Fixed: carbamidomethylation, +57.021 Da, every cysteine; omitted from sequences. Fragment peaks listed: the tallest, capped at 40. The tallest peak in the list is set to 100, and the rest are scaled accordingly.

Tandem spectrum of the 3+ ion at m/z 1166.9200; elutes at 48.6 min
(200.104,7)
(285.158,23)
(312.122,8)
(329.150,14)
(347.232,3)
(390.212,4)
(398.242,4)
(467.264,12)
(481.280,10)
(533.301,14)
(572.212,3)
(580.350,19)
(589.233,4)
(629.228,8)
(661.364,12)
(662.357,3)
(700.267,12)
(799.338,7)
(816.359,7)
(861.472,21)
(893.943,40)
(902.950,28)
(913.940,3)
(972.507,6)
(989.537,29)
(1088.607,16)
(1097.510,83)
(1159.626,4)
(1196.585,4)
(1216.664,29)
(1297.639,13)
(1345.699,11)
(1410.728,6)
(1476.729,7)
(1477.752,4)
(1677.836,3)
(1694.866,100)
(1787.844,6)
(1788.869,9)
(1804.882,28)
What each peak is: 347.232 (y3 +LSK), 533.301 (y5 +GE), 661.364 (y6 +Q), 861.472 (y8 +SI), 989.537 (y9 +Q), 1088.607 (y10 +V), 1159.626 (y11 +A), 1216.664 (y12 +G), 1345.699 (y13 +E), 1476.729 (y14 +M), 1804.882 (y17 +QAE), 902.950 (y17(2+)), 1694.866 (b14), 972.507 (y9-NH3), 1787.844 (y17-NH3), 893.943 (y17-H2O(2+)), 1677.836 (b14-NH3), 1410.728 (b25-H2O(2+)), 200.104 (internal QA), 329.150 (internal QAE)
Peptide call: (+42.01)-VDQIQLTQAQLEERQAEMEGAVQSIQGELSK
Reliability: probable
Mods: acetylation on the N-terminus; Molecular formula: C146H244N42O55S; Theoretical neutral mass: 3497.7308 Da; Precursor mass error: +2.1 ppm; Matched intensity: 62%; From protein: Caveolae-associated protein 1 (CAVIN1, Q6NZI2); Residues: 65-95; Protein's organism: Homo sapiens; Measured neutral mass: 3497.738 Da; Order taken from the database: V1-R14, Q15-E17, S24-I25, G27-E28, L29-K31

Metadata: Species: Homo sapiens. Note that fragmentation was by HCD.